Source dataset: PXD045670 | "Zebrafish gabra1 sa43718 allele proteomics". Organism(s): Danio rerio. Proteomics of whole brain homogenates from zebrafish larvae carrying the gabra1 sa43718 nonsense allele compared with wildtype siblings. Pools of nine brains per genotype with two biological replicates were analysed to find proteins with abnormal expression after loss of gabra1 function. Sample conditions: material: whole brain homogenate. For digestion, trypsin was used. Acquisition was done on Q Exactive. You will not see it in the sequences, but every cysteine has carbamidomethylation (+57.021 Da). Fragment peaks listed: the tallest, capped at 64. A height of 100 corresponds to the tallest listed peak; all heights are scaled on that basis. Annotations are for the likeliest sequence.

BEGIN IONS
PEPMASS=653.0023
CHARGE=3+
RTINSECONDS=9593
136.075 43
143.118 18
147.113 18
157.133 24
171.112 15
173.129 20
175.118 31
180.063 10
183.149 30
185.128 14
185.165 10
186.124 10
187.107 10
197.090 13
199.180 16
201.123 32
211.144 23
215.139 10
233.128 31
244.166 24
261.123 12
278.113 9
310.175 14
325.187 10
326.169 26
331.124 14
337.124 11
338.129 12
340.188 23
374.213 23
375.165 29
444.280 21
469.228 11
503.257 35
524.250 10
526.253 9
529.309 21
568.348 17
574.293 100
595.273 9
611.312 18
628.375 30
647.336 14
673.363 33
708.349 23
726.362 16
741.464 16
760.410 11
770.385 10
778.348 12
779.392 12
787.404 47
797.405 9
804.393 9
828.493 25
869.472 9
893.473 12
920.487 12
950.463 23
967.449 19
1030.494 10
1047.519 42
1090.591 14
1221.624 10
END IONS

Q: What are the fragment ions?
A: y1 at 175.118; y3 at 374.213; y4 at 503.257; y5 at 574.293; y6 at 673.363; y7 at 787.404; y8 at 950.463; y9 at 1047.519; b2 at 185.128; b8 at 797.405; y7-NH3 at 770.385; y9-NH3 at 1030.494; y13-H2O++ at 708.349; b8-H2O at 779.392; a2 at 157.133; parent-NH3+++ at 647.336; int. PLE at 340.188; int. PYN at 375.165; int. PLEE at 469.228; int. PLEEG at 526.253; immonium Y at 136.075

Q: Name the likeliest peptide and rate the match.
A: IAPLEEGSLPYNVAEAQR
How sure: 90%

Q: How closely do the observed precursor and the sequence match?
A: The expected m/z is 653.0057, making the error -5.2 ppm.

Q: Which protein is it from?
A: Calcium-binding mitochondrial carrier protein Aralar1 (slc25a12, Q6PFM3), residues 293 to 310.